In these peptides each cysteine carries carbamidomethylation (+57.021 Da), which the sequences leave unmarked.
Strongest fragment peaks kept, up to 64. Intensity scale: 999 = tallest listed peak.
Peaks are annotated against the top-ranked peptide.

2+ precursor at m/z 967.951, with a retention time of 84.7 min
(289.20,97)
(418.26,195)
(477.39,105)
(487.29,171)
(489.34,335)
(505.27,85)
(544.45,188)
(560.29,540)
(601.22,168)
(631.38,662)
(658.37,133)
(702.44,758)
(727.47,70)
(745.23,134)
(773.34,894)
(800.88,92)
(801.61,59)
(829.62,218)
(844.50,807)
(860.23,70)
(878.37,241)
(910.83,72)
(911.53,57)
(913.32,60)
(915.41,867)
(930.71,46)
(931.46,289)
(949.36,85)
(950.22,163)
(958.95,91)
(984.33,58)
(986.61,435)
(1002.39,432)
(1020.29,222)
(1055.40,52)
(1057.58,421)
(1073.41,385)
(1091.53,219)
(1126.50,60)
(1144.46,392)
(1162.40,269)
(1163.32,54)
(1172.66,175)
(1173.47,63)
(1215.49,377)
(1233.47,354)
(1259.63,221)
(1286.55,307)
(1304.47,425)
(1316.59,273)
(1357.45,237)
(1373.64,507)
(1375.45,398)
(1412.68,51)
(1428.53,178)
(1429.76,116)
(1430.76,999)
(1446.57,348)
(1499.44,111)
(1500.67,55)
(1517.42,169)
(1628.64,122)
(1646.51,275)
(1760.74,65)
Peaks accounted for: 289.20 -> y3 +GGR; 418.26 -> y4 +E; 489.34 -> y5 +A; 560.29 -> y6 +A; 631.38 -> y7 +A; 702.44 -> y8 +A; 773.34 -> y9 +A; 844.50 -> y10 +A; 915.41 -> y11 +A; 986.61 -> y12 +A; 1057.58 -> y13 +A; 1172.66 -> y14 +D; 1259.63 -> y15 +S; 1316.59 -> y16 +G; 1373.64 -> y17 +G; 1430.76 -> y18 +G; 800.88 -> y20(2+) +GL; 829.62 -> y21(2+) +G; 910.83 -> y22(2+) +Y; 505.27 -> b6; 878.37 -> b11; 949.36 -> b12 +A; 1020.29 -> b13 +A; 1091.53 -> b14 +A; 1162.40 -> b15 +A; 1233.47 -> b16 +A; 1304.47 -> b17 +A; 1375.45 -> b18 +A; 1446.57 -> b19 +A; 1646.51 -> b21 +AE; 1760.74 -> b23 +GG; 1412.68 -> y18-H2O; 930.71 -> y23-H2O(2+); 487.29 -> b6-H2O; 601.22 -> b8-H2O; 658.37 -> b9-H2O; 745.23 -> b10-H2O; 860.23 -> b11-H2O; 931.46 -> b12-H2O; 1002.39 -> b13-H2O; 1073.41 -> b14-H2O; 1144.46 -> b15-H2O; 1215.49 -> b16-H2O; 1286.55 -> b17-H2O; 1357.45 -> b18-H2O; 1428.53 -> b19-H2O; 1628.64 -> b21-H2O; 477.39 -> a6; 958.95 -> parent-H2O(2+); 1163.32 -> b15 iso1; 1173.47 -> y14 iso1
Top hit: GGYGGLGGGSDAAAAAAAAAEGGR
Confidence in the match: 0.99
Other candidates: none
Modified residues: none | Formula: C78H123N27O31 | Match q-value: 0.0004 | Measured neutral mass: 1933.887 Da

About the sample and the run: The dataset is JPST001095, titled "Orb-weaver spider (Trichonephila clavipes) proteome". Organism(s): Trichonephila clavipes. The sample: material: dragline silk. Protein cleavage by trypsin. The experiment used LTQ Orbitrap as its mass spectrometer. The fragment scans are low resolution (about ±0.5 m/z).